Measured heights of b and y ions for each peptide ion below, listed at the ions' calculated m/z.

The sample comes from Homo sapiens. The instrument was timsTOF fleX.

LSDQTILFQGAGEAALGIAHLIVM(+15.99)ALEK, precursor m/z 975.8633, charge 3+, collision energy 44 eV
771.425 / 38 [b7]
876.490 / 21 [y17(2+)]
912.008 / 29 [y18(2+)]
918.493 / 13 [b8]
932.549 / 38 [y8]
940.519 / 100 [y19(2+)]
1004.548 / 60 [y20(2+)]
1046.552 / 25 [b9]
1069.607 / 17 [y9]
1078.083 / 13 [y21(2+)]
1134.625 / 14 [y22(2+)]
1140.645 / 15 [y10]
1160.139 / 25 [b23(2+)]
1305.720 / 20 [y25(2+)]

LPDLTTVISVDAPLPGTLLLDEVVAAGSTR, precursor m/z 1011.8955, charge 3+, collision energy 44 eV
641.350 / 2 [b6]
751.415 / 2 [y15(2+)]
853.503 / 56 [b8]
856.483 / 2 [y17(2+)]
889.474 / 31 [y9]
905.009 / 28 [y18(2+)]
940.528 / 35 [y19(2+)]
940.535 / 25 [b9]
998.042 / 5 [y20(2+)]
1004.501 / 100 [y10]
1039.603 / 16 [b10]
1047.576 / 10 [y21(2+)]
1091.092 / 8 [y22(2+)]
1117.585 / 6 [y11]
1147.634 / 6 [y23(2+)]
1154.630 / 5 [b11]
1225.667 / 4 [b12]
1230.669 / 3 [y12]
1435.804 / 4 [b14]

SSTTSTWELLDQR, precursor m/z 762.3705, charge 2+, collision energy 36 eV
644.373 / 28 [y5]
751.326 / 85 [b7]
880.368 / 53 [b8]
959.495 / 100 [y7]
993.452 / 31 [b9]
1060.542 / 47 [y8]
1147.574 / 64 [y9]
1248.622 / 12 [y10]

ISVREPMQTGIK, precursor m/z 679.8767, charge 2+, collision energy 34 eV
682.388 / 21 [b6]
813.429 / 16 [b7]
903.460 / 58 [y8]
941.487 / 68 [b8]
1042.535 / 100 [b9]
1059.562 / 89 [y9]
1099.556 / 34 [b10]

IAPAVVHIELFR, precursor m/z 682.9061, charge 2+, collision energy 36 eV
677.398 / 37 [y5]
814.457 / 17 [y6]
913.525 / 40 [y7]
1012.594 / 82 [y8]
1043.625 / 85 [b10]
1083.631 / 55 [y9]
1180.684 / 100 [y10]

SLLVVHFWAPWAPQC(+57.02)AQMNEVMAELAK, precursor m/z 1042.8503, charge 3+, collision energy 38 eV
860.397 / 100 [y15(2+)]
982.551 / 49 [b8]
1037.481 / 15 [y18(2+)]
1053.588 / 90 [b9]
1135.549 / 85 [y10]

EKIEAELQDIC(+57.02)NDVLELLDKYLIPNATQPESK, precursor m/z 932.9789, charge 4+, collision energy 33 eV
802.420 / 24 [y14(2+)]
874.427 / 23 [y8]
915.504 / 33 [y16(2+)]
941.494 / 6 [b8]
950.454 / 33 [b16(2+)]
971.479 / 100 [y9]
980.025 / 12 [y17(2+)]
1006.996 / 25 [b17(2+)]
1036.567 / 35 [y18(2+)]
1056.521 / 18 [b9]
1063.538 / 18 [b18(2+)]
1084.563 / 14 [y10]
1086.102 / 24 [y19(2+)]